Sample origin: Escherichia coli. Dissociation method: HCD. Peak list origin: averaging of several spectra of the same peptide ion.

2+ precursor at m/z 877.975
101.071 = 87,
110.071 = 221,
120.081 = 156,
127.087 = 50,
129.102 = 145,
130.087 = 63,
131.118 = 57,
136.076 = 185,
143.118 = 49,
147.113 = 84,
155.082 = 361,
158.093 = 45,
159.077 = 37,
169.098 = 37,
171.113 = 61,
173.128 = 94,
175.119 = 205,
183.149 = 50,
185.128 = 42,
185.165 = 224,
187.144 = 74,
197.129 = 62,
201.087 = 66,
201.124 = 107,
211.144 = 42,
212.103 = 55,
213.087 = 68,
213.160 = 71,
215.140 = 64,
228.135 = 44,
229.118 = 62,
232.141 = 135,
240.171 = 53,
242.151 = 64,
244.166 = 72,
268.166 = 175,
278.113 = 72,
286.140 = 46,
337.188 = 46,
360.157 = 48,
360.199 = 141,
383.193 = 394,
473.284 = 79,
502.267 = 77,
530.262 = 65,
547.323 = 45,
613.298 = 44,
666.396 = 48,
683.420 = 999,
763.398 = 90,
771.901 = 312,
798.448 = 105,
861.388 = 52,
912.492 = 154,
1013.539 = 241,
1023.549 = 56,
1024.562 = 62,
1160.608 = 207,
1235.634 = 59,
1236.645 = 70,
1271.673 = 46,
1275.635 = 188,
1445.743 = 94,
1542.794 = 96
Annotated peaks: {"101.071": "immonium Q", "120.081": "immonium F", "127.087": "PG-CO internal", "143.118": "GL-CO internal", "155.082": "PG internal", "158.093": "y1-NH3", "171.113": "GL internal", "175.119": "y1", "183.149": "PL-CO internal", "185.165": "a2", "197.129": "VP internal", "201.124": "LD-CO internal", "211.144": "PL internal", "213.087": "DP internal", "213.160": "b2", "229.118": "LD internal", "232.141": "y2", "242.151": "LQ internal", "268.166": "PGL internal", "286.140": "GLD internal", "360.199": "y3", "383.193": "PGLD internal", "473.284": "y4", "530.262": "PGLDF internal", "666.396": "y6-NH3", "683.420": "y6", "771.901": "y14²⁺", "798.448": "y7", "912.492": "y8", "1013.539": "y9", "1160.608": "y10", "1275.635": "y11", "1445.743": "y13", "1542.794": "y14"}
Ranking:
1. IVPGLDFTNDPLLQGR, 99%
Mods: none
Theoretical neutral mass: 1753.9363 Da
Share of listed intensity explained: 71%
From protein: Catalase HPII (katE, P21179)
Protein positions: 396-411
Protein's organism: Escherichia coli